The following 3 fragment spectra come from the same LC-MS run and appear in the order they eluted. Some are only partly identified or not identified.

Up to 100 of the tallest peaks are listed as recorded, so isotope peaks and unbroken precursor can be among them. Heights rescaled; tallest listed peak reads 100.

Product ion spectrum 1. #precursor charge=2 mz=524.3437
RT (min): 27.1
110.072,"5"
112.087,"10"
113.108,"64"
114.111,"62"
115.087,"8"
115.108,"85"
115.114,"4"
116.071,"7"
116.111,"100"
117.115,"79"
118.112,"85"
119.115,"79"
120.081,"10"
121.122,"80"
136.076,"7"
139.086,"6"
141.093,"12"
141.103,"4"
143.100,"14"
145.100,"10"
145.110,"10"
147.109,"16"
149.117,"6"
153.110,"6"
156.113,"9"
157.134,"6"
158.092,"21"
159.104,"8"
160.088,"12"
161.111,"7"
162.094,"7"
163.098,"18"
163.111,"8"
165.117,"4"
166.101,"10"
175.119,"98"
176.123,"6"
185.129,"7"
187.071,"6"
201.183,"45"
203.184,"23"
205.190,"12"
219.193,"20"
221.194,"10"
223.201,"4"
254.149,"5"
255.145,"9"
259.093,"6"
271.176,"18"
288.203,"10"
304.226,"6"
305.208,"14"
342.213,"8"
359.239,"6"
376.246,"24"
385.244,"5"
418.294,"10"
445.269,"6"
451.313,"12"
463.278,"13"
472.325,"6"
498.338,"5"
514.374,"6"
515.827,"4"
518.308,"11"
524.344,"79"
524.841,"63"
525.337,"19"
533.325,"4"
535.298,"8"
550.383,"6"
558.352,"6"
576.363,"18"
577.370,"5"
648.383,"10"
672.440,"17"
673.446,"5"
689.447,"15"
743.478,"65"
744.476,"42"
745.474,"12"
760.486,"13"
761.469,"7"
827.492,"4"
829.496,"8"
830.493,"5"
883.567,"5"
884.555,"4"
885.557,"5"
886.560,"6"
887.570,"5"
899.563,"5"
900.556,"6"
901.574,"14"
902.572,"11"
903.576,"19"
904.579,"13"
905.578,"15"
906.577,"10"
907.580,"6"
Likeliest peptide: no reliable match

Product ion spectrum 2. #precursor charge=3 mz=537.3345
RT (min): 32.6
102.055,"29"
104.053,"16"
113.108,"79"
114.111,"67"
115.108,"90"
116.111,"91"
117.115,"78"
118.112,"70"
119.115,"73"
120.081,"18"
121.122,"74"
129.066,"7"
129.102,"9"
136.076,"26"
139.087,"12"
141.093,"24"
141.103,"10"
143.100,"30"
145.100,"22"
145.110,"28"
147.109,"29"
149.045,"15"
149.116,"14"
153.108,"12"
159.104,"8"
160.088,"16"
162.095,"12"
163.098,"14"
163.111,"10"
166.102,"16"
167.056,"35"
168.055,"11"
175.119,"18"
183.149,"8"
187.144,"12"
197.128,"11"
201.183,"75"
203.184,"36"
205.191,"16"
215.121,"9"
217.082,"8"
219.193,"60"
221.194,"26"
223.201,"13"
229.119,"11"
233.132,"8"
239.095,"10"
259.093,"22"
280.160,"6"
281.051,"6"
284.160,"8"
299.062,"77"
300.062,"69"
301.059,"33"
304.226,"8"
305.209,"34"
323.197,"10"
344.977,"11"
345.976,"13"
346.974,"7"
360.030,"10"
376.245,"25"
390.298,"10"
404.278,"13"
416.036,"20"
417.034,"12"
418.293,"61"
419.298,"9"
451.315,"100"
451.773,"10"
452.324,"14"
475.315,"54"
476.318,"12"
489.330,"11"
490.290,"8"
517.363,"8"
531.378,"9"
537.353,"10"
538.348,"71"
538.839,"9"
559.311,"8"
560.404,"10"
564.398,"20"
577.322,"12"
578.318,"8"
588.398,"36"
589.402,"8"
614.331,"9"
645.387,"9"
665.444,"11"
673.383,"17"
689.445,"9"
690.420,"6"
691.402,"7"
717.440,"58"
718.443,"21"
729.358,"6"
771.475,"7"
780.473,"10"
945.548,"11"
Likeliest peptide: (+304.21)-LGLEIDTLK(+304.21) - very high
Assigned peaks:
451.315  y1
564.398  y2
665.444  y3
780.473  y4
418.293  b1
475.315  b2
588.398  b3
717.440  b4
945.548  b6
390.298  a1
560.404  a3
689.445  a4
102.055  Imm-E
305.209  cleaved tag
113.108  reporter
114.111  reporter
115.108  reporter
116.111  reporter
117.115  reporter
118.112  reporter
119.115  reporter
121.122  reporter
419.298  b1 iso1
476.318  b2 iso1
589.402  b3 iso1
718.443  b4 iso1

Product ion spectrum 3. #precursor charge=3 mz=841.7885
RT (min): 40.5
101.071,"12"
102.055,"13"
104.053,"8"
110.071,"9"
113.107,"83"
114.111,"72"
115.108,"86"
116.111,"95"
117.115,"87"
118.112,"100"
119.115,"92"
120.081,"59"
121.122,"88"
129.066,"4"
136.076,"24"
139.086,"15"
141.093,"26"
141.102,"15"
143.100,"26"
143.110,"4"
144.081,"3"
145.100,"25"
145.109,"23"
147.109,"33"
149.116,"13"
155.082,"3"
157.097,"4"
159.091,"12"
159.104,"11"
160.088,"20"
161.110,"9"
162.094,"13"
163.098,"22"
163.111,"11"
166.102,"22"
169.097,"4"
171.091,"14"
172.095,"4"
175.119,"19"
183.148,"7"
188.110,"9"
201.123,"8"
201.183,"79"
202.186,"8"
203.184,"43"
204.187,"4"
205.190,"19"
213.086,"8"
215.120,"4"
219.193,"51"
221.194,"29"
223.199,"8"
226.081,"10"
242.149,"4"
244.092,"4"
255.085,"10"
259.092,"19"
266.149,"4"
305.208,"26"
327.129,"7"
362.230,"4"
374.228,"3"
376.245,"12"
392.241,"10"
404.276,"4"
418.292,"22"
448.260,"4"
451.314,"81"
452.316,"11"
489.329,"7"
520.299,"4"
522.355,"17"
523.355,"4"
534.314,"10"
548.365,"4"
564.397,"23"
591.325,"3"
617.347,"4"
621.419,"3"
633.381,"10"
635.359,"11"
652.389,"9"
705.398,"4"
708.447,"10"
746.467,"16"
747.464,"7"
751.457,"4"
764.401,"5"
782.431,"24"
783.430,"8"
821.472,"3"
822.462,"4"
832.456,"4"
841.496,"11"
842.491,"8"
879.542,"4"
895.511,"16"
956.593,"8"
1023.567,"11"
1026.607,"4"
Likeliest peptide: (+304.21)-GTATFIQDETEFDSLLK(+304.21) - high
Assigned peaks:
451.314  y1
564.397  y2
879.542  y5
1026.607  y6
362.230  b1
534.314  b3
635.359  b4
782.431  b5
895.511  b6
1023.567  b7
617.347  b4-H2O
101.071  Imm-Q
102.055  Imm-E
305.208  cleaved tag
113.107  reporter
114.111  reporter
115.108  reporter
116.111  reporter
117.115  reporter
118.112  reporter
119.115  reporter
121.122  reporter
452.316  y1 iso1
783.430  b5 iso1

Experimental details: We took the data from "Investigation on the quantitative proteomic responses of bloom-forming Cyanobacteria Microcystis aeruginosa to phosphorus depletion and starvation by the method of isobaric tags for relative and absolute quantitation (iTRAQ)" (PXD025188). Source organism: Microcystis aeruginosa. Cells ground in liquid nitrogen, TCA/acetone precipitation, SDT lysis, FASP trypsin digestion, 8-plex iTRAQ labelling, pooled, SCX fractionation into 15 fractions, C18 nanoLC-MS/MS (60 min) on Q Exactive, positive mode, top-10 HCD. Experimental condition: strain: FACHB-905; material: cells; medium: BG-11 with varied phosphorus; time: 7 days; mixed conditions: phosphorus 5.4 mg/L (2 replicates), 0.054 mg/L (3 replicates), 0 mg/L (3 replicates); fraction: SCX fraction 5. Proteolysis was carried out with trypsin. Fragmentation was carried out by HCD, with Q Exactive HF as the instrument.